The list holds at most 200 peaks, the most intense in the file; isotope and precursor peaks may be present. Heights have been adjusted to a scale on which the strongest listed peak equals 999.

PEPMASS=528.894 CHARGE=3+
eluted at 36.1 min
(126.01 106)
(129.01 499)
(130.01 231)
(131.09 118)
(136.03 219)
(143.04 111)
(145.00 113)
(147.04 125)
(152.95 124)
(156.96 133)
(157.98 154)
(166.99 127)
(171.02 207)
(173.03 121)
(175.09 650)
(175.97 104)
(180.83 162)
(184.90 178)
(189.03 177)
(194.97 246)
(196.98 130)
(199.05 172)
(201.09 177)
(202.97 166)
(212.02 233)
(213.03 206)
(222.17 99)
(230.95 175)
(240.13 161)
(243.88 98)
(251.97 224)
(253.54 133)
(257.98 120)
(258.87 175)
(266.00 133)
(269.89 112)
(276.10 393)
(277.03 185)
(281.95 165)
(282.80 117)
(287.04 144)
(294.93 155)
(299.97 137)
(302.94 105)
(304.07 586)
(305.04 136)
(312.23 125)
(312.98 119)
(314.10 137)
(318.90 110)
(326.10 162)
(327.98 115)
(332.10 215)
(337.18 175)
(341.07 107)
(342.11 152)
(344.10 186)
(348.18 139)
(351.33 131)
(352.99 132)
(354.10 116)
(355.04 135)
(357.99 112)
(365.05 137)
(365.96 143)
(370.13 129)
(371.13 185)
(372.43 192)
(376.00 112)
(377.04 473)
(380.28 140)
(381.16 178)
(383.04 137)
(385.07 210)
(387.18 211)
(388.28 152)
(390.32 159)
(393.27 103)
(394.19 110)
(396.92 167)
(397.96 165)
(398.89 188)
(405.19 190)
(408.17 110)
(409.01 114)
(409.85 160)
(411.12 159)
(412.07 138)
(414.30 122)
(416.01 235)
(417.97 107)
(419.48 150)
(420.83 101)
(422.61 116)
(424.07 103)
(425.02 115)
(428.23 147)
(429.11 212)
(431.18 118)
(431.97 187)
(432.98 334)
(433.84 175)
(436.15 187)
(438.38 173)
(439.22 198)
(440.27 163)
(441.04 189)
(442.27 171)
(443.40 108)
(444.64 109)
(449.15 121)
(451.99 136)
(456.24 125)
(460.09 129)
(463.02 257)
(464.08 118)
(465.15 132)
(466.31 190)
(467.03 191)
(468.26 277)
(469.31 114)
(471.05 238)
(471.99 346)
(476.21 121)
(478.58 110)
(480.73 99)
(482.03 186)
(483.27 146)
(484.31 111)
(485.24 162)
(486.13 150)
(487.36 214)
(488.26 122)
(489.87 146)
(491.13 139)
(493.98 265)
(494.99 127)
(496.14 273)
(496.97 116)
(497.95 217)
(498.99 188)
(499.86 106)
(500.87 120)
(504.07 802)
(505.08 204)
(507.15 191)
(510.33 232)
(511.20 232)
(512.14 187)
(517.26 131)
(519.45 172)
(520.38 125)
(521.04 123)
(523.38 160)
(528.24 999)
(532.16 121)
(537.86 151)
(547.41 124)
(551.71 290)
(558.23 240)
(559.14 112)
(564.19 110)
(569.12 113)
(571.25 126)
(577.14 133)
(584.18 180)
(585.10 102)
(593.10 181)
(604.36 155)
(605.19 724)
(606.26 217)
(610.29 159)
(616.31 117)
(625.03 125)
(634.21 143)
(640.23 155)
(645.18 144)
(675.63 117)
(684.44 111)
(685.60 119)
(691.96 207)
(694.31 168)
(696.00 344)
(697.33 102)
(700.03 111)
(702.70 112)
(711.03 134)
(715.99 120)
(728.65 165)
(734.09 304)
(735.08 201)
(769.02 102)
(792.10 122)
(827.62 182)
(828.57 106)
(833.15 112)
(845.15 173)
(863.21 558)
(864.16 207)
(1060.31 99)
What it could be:
#1 ESTEM[Oxidation]KEETAEER, probability 0.99
PTMs: oxidation on M5
Monoisotopic mass: 1583.6621 Da
Explained intensity: 14%
Protein match: E3 ubiquitin-protein ligase RNF123 (RNF123, Q5XPI4)
Taxon: Homo sapiens
Stretches of unproven order: E1-M5
Matched peaks: 175.09 is y1 | 304.07 is y2 | 432.98 is y3 | 496.14 is y8 2+ | 504.07 is y4 | 505.08 is y4 13C | 605.19 is y5 | 606.26 is y5 13C | 734.09 is y6 | 863.21 is y7 | 864.16 is y7 13C

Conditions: In terms of species, the sample is from Homo sapiens. Experimental condition: run type: fraction series; material: subcutaneous adipose tissue; fraction: gel slice 1. Digest: trypsin. The experiment used Orbitrap Fusion Lumos as its mass spectrometer. Fragment masses are of low resolution, good to about 0.5 m/z.